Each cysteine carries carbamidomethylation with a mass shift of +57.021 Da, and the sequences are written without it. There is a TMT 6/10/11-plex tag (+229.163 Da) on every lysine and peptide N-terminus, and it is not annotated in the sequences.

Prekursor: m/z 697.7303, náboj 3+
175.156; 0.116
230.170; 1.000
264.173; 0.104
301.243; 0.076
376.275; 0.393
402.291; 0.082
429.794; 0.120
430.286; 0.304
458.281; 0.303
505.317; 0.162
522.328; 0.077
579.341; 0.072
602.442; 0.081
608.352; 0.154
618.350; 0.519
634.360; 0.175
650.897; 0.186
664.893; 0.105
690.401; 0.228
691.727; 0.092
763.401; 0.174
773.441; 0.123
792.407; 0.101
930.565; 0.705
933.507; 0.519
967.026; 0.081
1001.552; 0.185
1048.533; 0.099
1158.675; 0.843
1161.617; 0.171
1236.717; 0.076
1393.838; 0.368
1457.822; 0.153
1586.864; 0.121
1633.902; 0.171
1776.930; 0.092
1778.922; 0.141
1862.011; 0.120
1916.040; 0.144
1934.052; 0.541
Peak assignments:
230.17 → intact tag
1158.68 → b6
930.57 → b4
933.51 → y6
376.28 → y1
430.29 → a2
458.28 → b2
634.36 → y3
763.40 → y4
1161.62 → y8
1633.90 → y10
505.32 → y2
608.35 → b7++
1457.82 → b9
1586.86 → b10
664.89 → b8++
1048.53 → y7
691.73 → p-H2O+++
522.33 → b5++
Putative IDs:
  LDKDLDGLEEEK (prob. 99%)
Mods: only the fixed ones
Chemical formula: C83[13C]12H158N17[15N]3O31
Precursor error: -1.2 ppm
Intensity explained: 62%
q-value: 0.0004
Protein match: Nesprin-2 (Syne2, Q6ZWQ0)
Organism: Mus musculus

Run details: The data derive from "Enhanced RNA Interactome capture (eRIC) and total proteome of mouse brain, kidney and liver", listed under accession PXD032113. The sample was taken from Mus musculus. Organ cryosections UV-crosslinked (254 nm) or not, lysed, poly(A) RNPs captured on LNA2.T beads and RNase-eluted; SP3 digestion, TMT10plex labelling, high-pH fractionation; nano-LC C18 on Orbitrap Fusion Lumos, positive DDA. Sample details: strain: C57BL/6J; genotype: wild type. The protein sample was treated with trypsin for digestion. Analysis was carried out on Orbitrap Fusion Lumos.